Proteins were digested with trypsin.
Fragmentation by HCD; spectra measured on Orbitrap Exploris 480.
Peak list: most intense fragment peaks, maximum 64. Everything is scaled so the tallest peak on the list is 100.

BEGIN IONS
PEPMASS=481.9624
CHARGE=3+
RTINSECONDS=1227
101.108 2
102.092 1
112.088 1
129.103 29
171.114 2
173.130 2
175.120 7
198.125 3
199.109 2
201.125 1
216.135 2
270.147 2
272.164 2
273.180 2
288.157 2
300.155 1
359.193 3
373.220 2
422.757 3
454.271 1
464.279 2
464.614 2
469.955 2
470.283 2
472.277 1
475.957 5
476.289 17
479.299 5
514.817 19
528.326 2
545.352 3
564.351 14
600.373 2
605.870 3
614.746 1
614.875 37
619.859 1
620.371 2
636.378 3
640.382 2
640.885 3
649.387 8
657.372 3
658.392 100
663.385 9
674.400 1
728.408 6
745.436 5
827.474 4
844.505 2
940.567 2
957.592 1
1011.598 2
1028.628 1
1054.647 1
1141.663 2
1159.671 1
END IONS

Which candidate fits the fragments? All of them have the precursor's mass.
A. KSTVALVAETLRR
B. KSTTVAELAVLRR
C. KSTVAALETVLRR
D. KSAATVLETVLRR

Answer A: KSTVALVAETLRR. Count the b and y ions that match: 17 for A, 6 for B, 9 for C and 4 for D.

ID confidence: confident, 99%
Fragment ions:
mz,ion
101.108,a1
112.088,imm R-NH3
171.114,int VA
173.130,int TV-CO
175.120,y1
198.125,b2-H2O
199.109,b2-NH3
201.125,int TV
216.135,b2
270.147,int STV-H2O
272.164,int TVA
273.180,y4++
288.157,int STV
300.155,b3-NH3
359.193,int STVA
373.220,y6++
422.757,y7++
475.957,prec-H2O+++
476.289,prec-NH3+++
479.299,y8++
514.817,y9++
528.326,y4-NH3
545.352,y4
564.351,y10++
600.373,b6
605.870,y11-H2O++
614.875,y11++
649.387,y12-H2O++
657.372,y5-NH3
658.392,y12++
674.400,y5
728.408,y6-NH3
745.436,y6
827.474,y7-NH3
844.505,y7
940.567,y8-NH3
957.592,y8
1011.598,y9-NH3
1028.628,y9